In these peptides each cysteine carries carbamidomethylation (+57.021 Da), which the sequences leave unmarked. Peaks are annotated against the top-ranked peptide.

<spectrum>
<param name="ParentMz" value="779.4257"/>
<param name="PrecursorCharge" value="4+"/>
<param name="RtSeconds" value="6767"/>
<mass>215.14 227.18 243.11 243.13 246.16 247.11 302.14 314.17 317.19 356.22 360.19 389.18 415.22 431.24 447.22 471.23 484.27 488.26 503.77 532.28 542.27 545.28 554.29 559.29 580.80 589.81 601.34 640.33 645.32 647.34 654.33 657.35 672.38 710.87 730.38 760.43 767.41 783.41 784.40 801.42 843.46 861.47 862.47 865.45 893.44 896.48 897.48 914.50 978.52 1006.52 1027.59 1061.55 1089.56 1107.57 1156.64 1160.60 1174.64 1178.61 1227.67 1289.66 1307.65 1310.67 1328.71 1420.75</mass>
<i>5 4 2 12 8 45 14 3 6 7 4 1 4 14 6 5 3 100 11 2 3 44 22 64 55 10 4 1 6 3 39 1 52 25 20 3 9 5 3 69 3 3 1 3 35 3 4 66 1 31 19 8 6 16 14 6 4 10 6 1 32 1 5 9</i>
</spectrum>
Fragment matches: [(246.16, "y2 +AR"), (317.19, "y3 +A"), (431.24, "y4 +N"), (488.26, "y5 +G"), (559.29, "y6 +A"), (672.38, "y7 +L"), (801.42, "y8 +E"), (914.50, "y9 +L"), (1027.59, "y10 +I"), (1156.64, "y11 +E"), (1227.67, "y12 +A"), (1328.71, "y13 +T"), (471.23, "y5-NH3"), (542.27, "y6-NH3"), (783.41, "y8-H2O"), (784.40, "y8-NH3"), (897.48, "y9-NH3"), (215.14, "int LT"), (227.18, "int IL"), (243.11, "int AGN"), (243.13, "int LE"), (302.14, "int TAE"), (314.17, "int AEI"), (356.22, "int EIL"), (360.19, "int PVY"), (415.22, "int LTAE")]
Rank 1: [Carbamyl]-RVGAGAPVYLAAVLEYLTAEILELAGNAAR
Assignment confidence: fairly high, 90%
Other contenders: -
Calculated mass: 3113.6873 Da; Share of listed intensity explained: 50%; Bond coverage: 12 of 29; Neutral mass: 3113.674 Da; Stretches of unproven order: R1-L17, A29-R30

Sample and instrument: Taxonomy: Homo sapiens. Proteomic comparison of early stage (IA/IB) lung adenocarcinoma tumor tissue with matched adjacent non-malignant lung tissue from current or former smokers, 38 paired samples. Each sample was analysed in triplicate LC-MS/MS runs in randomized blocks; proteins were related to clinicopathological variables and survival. Experimental condition: material: lung tissue; clinical group: adjacent non-malignant lung tissue; method: nanoLC-MS/MS, Q Exactive Plus, data-dependent, label-free. Fragmentation: HCD.